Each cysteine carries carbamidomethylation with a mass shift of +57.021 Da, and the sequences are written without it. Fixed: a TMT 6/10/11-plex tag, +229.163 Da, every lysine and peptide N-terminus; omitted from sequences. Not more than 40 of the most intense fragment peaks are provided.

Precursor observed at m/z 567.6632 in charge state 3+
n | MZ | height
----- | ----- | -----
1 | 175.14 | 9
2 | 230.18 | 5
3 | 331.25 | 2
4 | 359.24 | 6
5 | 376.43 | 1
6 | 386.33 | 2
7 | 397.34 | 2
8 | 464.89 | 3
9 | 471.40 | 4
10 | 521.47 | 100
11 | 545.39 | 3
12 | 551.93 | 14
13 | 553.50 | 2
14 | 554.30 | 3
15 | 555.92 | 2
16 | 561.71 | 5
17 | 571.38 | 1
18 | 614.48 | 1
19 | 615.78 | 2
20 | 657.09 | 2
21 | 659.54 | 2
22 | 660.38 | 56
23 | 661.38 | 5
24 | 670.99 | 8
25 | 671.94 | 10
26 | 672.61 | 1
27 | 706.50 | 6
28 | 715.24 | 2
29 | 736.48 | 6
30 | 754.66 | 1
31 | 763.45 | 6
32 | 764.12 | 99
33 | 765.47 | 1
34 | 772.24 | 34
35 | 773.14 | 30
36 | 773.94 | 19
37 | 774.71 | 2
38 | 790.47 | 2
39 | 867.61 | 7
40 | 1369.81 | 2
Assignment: EWDLKPIADR [99%]
Modifications: only the fixed ones
Precursor error: +0.9 ppm
Explained intensity: 67%
Cleavages seen: 8 of 9
Source protein: Delta-1-pyrroline-5-carboxylate dehydrogenase, mitochondrial (ALDH4A1, P30038)
Measured neutral mass: 1699.968 Da
Marked peaks:
| m/z | ion |
|---|---|
| 521.47 | y7^2 |
| 764.12 | b9^2 |
| 660.38 | b3 |
| 671.94 | y9^2 |
| 175.14 | y1 |
| 670.99 | b7^2 |
| 359.24 | b1 |
| 706.50 | b8^2 |
| 661.38 | b3+i |
| 561.71 | prec-H2O^3 |
| 554.30 | y5-NH3 |
| 464.89 | y6^2 |
| 545.39 | b2 |
| 331.25 | a1 |
| 571.38 | y5 |

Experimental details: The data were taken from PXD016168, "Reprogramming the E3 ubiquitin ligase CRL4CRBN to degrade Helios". Sample: Homo sapiens. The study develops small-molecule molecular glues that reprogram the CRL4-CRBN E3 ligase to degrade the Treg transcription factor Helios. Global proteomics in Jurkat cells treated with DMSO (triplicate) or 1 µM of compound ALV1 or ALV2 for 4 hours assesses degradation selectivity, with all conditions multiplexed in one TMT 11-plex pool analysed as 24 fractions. Recorded for this sample: run type: fraction series; strain: Jurkat; material: cells; health: T-cell acute lymphoblastic leukemia cell line; time: 4 hours; tmt channels: vehicle (DMSO) x3, ALV1 1 µM, ALV2 1 µM; fraction: 22. Enzyme used for proteolysis: trypsin. Acquisition: CID on Orbitrap Fusion Lumos. MS2 resolution: low (0.5 m/z tolerance).